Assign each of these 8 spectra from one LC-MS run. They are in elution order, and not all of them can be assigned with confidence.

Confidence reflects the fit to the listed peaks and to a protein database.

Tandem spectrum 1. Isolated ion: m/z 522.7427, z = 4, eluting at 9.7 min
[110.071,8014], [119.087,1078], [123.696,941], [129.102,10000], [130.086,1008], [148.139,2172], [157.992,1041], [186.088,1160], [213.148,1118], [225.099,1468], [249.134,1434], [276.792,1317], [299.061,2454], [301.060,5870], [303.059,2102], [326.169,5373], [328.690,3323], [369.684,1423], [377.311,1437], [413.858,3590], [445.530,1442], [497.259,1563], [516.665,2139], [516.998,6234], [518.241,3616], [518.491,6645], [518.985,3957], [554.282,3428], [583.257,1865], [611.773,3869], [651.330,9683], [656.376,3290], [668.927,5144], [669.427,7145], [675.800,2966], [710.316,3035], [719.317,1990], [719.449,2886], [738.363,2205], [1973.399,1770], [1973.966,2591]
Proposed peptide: HSSGRGQHSSGSGQSPGHGQR
Estimated probability: 90%
Competing matches: none found
Chemical formula: C80H126N36O31
Assigned peaks: 651.330 y6, 110.071 imm. H, 518.491 prec-NH3^4+, 326.169 y6^2+, 611.773 b13^2+, 518.241 prec-H2O^4+, 554.282 y5, 710.316 b15-H2O^2+, 675.800 b14^2+, 738.363 y7, 719.317 b15^2+, 583.257 b12^2+, 497.259 y4, 225.099 b2, 249.134 y4^2+, 369.684 y7^2+, 186.088 internal GQ

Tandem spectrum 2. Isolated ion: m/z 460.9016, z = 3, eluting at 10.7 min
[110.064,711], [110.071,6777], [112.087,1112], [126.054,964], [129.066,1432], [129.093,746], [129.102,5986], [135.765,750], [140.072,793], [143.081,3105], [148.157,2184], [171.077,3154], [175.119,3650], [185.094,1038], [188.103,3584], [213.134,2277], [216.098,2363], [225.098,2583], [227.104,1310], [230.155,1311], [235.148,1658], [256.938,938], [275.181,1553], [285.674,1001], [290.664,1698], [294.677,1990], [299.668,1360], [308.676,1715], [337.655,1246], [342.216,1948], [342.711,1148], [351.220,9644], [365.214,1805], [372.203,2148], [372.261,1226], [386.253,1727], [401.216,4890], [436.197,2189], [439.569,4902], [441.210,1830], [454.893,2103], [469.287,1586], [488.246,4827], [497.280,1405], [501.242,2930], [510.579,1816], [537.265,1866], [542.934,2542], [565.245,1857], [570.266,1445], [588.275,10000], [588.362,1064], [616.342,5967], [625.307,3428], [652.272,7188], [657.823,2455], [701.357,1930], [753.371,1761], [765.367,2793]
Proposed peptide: RTKTEISEM[Oxidation]NR
Estimated probability: 99%
Competing matches: none found
Chemical formula: C54H97N19O21S
Assigned peaks: 588.275 y5-CH4SO, 652.272 y5, 616.342 b5, 439.569 prec-CH4SO^3+, 175.119 y1, 501.242 y4-CH4SO, 765.367 y6, 436.197 y3, 454.893 prec-H2O^3+, 701.357 y6-CH4SO, 565.245 y4, 365.214 b6^2+, 386.253 b3, 308.676 b5^2+, 235.148 b4-H2O^2+, 469.287 b4-H2O, 299.668 b5-H2O^2+, 112.087 imm. R-NH3

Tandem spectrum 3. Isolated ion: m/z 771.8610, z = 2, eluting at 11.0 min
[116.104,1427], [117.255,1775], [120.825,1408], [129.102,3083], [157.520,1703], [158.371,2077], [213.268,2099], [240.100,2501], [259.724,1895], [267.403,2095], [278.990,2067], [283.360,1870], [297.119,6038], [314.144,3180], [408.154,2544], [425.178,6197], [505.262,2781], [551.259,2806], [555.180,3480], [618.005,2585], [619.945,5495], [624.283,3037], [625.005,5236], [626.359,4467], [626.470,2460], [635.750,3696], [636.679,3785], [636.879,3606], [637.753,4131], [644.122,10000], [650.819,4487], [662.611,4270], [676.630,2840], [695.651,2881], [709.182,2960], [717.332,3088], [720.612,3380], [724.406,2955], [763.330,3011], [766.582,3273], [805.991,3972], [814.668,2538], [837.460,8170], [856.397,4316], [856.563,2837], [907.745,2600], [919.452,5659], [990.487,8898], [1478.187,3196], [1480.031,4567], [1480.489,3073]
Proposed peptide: [Gln->pyro-Glu]-QGQQQAGGDGKTEQK
Estimated probability: 90%
Competing matches: none found
Chemical formula: C61H99N21O26
Assigned peaks: 990.487 y10, 425.178 b4, 297.119 b3, 919.452 y9, 314.144 internal GQQ, 129.102 y1-H2O, 624.283 b6, 551.259 y11-NH3^2+, 505.262 y4, 408.154 b4-NH3

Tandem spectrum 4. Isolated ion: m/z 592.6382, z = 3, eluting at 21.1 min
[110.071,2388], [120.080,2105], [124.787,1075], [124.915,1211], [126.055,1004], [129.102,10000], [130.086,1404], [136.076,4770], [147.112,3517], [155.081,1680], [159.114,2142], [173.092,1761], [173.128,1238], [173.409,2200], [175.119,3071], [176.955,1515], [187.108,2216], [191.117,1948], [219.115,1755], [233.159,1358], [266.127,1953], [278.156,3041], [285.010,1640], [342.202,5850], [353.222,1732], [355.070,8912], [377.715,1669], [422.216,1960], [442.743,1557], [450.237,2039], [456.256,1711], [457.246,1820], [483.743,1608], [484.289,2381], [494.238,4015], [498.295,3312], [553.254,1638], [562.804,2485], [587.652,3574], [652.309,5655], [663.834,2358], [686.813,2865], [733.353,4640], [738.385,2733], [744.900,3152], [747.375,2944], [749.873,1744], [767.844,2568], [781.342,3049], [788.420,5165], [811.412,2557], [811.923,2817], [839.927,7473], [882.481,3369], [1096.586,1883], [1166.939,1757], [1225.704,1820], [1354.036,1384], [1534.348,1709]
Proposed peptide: PGKLRSDAGLESDTAMK
Estimated probability: 99%
Competing matches: none found
Chemical formula: C73H126N22O27S
Assigned peaks: 129.102 y1-H2O, 839.927 y16^2+, 652.309 y6, 147.112 y1, 882.481 b9, 498.295 b10^2+, 781.342 y7, 278.156 y2, 747.375 y14^2+, 811.412 y15^2+, 562.804 b11^2+, 663.834 b13^2+, 450.237 y4, 749.873 b15^2+, 155.081 b2, 377.715 b7^2+, 130.086 y1-NH3

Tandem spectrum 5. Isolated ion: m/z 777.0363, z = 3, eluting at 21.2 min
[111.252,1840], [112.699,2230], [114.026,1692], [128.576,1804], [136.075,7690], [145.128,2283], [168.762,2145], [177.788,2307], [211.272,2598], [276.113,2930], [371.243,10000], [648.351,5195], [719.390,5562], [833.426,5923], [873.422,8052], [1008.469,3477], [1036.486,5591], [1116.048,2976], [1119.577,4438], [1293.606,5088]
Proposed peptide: RNTTQNTGYSSGTQNANYPVR
Estimated probability: 90%
Competing matches: none found
Chemical formula: C95H149N33O36
Assigned peaks: 371.243 y3, 873.422 b8, 136.075 imm. Y, 833.426 y7, 1036.486 b9, 719.390 y6, 648.351 y5

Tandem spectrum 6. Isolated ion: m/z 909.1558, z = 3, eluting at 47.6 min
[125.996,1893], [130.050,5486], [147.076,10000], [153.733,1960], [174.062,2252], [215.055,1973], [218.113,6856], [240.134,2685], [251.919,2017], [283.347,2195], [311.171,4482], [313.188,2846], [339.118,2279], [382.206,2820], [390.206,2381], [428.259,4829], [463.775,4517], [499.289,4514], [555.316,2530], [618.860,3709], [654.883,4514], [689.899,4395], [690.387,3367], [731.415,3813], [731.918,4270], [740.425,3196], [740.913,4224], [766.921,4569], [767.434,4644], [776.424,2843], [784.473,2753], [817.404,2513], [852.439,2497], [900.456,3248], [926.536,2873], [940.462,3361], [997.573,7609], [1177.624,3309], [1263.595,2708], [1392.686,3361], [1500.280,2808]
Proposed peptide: KTKAAAAAAAAAPAAAATAPTTAATTAATAAQ
Estimated probability: 90%
Competing matches: none found
Chemical formula: C115H197N35O41
Assigned peaks: 147.076 y1, 997.573 b12, 218.113 y2, 130.050 y1-NH3, 428.259 b10^2+, 767.434 b9-NH3, 766.921 b19-H2O^2+, 463.775 b11^2+, 499.289 b12^2+, 311.171 internal AAAP, 689.899 b17^2+, 731.918 b18-NH3^2+, 731.415 b18-H2O^2+, 618.860 b15^2+, 740.425 b18^2+, 926.536 b11, 313.188 b7-NH3^2+, 784.473 b9, 240.134 internal AAP, 390.206 y4

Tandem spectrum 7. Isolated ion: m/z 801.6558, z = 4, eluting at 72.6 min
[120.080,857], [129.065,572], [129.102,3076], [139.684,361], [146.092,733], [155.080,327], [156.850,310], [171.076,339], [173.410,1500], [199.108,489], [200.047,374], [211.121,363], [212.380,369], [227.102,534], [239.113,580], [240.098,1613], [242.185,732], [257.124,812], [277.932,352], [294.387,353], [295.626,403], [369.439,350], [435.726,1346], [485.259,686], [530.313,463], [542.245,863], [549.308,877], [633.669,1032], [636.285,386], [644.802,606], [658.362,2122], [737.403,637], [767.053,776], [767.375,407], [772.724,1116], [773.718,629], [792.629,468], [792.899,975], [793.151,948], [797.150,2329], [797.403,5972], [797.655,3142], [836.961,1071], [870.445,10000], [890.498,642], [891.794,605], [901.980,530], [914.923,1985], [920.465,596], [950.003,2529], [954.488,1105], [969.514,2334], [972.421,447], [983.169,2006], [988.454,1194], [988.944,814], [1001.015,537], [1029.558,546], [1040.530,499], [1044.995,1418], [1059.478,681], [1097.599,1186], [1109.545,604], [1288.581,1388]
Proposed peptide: QQSTSSDRVSQTPESLDFLKVPDQGAAGVR
Estimated probability: 90%
Competing matches: none found
Chemical formula: C134H219N41O50
Assigned peaks: 870.445 y9, 797.403 prec-NH3^4+, 797.655 prec-NH3^4+ 13C, 950.003 y18^2+, 969.514 y10, 797.150 prec-H2O^4+, 658.362 y7, 983.169 y28^3+, 914.923 b17-H2O^2+, 240.098 b2-NH3, 1044.995 b19-H2O^2+, 1288.581 b12-NH3, 435.726 y9^2+, 988.454 b18-H2O^2+, 1097.599 y11, 836.961 y16^2+, 633.669 y18^3+, 549.308 y11^2+, 542.245 internal PESLD, 120.080 imm. F, 988.944 b18-NH3^2+, 257.124 b2, 242.185 internal LK, 485.259 y10^2+, 1059.478 b10-NH3, 644.802 b12-NH3^2+, 1109.545 b20-NH3^2+, 920.465 y26^3+, 239.113 b2-H2O, 129.065 internal GA, 227.102 internal PE, 199.108 internal TP, 530.313 y6, 972.421 b9-NH3

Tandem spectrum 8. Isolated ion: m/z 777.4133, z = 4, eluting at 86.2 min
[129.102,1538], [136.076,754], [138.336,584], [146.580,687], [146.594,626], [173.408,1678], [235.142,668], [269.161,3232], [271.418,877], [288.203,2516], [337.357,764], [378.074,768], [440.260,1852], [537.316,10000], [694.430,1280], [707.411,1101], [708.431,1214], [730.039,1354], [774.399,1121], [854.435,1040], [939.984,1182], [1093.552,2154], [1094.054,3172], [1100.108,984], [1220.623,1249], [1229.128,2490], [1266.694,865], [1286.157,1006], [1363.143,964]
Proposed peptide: VYEGERPLTKDNHLLGTFDLTGIPPAPR
Estimated probability: 60%
Competing matches: another sequence or form (prob. 40%)
Assigned peaks: 537.316 y5, 269.161 y5^2+, 1094.054 b19^2+ 13C, 1229.128 b22^2+, 1093.552 b19^2+, 440.260 y4, 1220.623 b22-NH3^2+, 707.411 y7, 1266.694 y12-H2O, 136.076 imm. Y, 235.142 a2

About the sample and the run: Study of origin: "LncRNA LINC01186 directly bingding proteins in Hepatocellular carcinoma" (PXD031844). The sample material stems from Homo sapiens. The study asks which proteins bind the long noncoding RNA LINC01186 (SALIS), which promotes hepatocellular carcinoma. In vitro-transcribed full-length LINC01186 RNA and a control EGFP RNA were used to pull down proteins from HepG2 cell lysate, and the bound proteins were identified by LC-MS/MS. Sample details: strain: HepG2; material: cell lysate; extract: RNA pulldown, in-gel tryptic digest. Digestion of the proteins employed trypsin. Spectra were recorded on Orbitrap Fusion using HCD fragmentation.